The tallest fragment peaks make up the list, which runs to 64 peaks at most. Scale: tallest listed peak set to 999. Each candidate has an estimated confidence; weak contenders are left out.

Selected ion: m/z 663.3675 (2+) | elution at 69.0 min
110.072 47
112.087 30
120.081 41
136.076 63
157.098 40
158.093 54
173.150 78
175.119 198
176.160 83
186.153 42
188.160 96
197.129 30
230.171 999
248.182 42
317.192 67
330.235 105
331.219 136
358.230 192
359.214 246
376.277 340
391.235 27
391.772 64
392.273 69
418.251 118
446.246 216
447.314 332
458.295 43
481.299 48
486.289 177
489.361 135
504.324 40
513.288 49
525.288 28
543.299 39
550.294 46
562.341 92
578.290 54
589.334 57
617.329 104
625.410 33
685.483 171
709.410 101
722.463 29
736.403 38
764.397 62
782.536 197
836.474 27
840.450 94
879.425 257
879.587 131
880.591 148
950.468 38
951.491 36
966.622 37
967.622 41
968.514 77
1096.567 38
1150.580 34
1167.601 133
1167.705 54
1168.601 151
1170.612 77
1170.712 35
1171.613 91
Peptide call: [TMT6plex]-QQMFDAK[TMT6plex]
Confidence in the match: 0.99
Molecular formula: C53[13C]8H98N12[15N]2O16S; Calculated monoisotopic mass: 1324.7215 Da; Explained intensity: 47%; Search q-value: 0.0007; Protein match: Tubulin beta chain (TUB2, P02557); Residues: 291-297; Specificity: one end was not made by the enzyme; Order not shown by the fragments: none
Peaks accounted for:
110.072 47 unknown
112.087 30 unknown
120.081 41 Imm-F
136.076 63 unknown
157.098 40 unknown
158.093 54 unknown
173.150 78 unknown
175.119 198 unknown
176.160 83 unknown
186.153 42 unknown
188.160 96 unknown
197.129 30 unknown
230.171 999 intact tag
248.182 42 unknown
317.192 67 unknown
330.235 105 a1
331.219 136 unknown
358.230 192 b1
359.214 246 unknown
376.277 340 y1
391.235 27 unknown
391.772 64 unknown
392.273 69 unknown
418.251 118 unknown
446.246 216 unknown
447.314 332 y2
458.295 43 a2
481.299 48 unknown
486.289 177 b2
489.361 135 unknown
504.324 40 unknown
513.288 49 unknown
525.288 28 unknown
543.299 39 unknown
550.294 46 unknown
562.341 92 y3
578.290 54 unknown
589.334 57 a3
617.329 104 b3
625.410 33 unknown
685.483 171 unknown
709.410 101 y4
722.463 29 unknown
736.403 38 a4
764.397 62 b4
782.536 197 unknown
836.474 27 unknown
840.450 94 y5
879.425 257 b5
879.587 131 unknown
880.591 148 unknown
950.468 38 b6
951.491 36 y6-NH3
966.622 37 unknown
967.622 41 unknown
968.514 77 y6
1096.567 38 unknown
1150.580 34 unknown
1167.601 133 unknown
1167.705 54 unknown
1168.601 151 unknown
1170.612 77 unknown
1170.712 35 unknown
1171.613 91 unknown

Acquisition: Sample origin: Saccharomyces cerevisiae. Nuclei isolated with a kit, bead-beaten in urea buffer, reduced, alkylated, methanol/chloroform precipitated, trypsin digested, C18 desalted, TMT labelled and pooled; nano C18 LC, 2 h gradient, Q Exactive HF-X, HCD MS2. Sample conditions: strain: BY4743 (diploid); material: isolated nuclei. The protease here was trypsin.